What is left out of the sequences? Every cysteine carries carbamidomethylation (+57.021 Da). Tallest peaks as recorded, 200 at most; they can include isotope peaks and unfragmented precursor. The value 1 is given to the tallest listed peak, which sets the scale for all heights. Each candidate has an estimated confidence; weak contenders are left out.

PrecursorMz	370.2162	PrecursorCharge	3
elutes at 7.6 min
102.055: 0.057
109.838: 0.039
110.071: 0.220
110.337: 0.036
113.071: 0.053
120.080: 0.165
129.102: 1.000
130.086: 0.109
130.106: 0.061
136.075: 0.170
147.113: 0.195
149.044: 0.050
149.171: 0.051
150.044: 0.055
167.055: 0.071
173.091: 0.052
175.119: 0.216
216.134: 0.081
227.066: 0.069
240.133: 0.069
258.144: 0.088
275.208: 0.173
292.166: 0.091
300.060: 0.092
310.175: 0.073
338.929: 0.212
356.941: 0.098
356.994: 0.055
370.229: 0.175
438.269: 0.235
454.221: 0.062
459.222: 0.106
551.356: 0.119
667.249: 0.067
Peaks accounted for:
* 102.055 = imm E
* 129.102 = y_1-H2O
* 130.086 = y_1-NH3
* 130.106 = y_1-H2O 13C
* 136.075 = imm Y
* 147.113 = y_1
* 173.091 = b_3++
* 216.134 = b_2
* 275.208 = y_2
* 438.269 = y_3
* 459.222 = b_4
* 551.356 = y_4
Match: SKENVLYKK
Estimated probability: 99%
Elemental formula: C50H85N13O15; Theoretical neutral mass: 1107.6288 Da; Share of listed intensity explained: 53%; Backbone bonds with an ion: 7 of 8; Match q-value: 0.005; Protein match: 26S proteasome regulatory subunit 4 (PSMC1, P62191)

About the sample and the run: The sample was prepared from Homo sapiens. Recorded for this sample: strain: HEK293T; material: cell lysate immunoprecipitate; genotype: Flag-DCLK1 overexpression; extract: co-immunoprecipitation. Enzyme used for proteolysis: trypsin. Instrument and fragmentation method: Q Exactive Plus, HCD.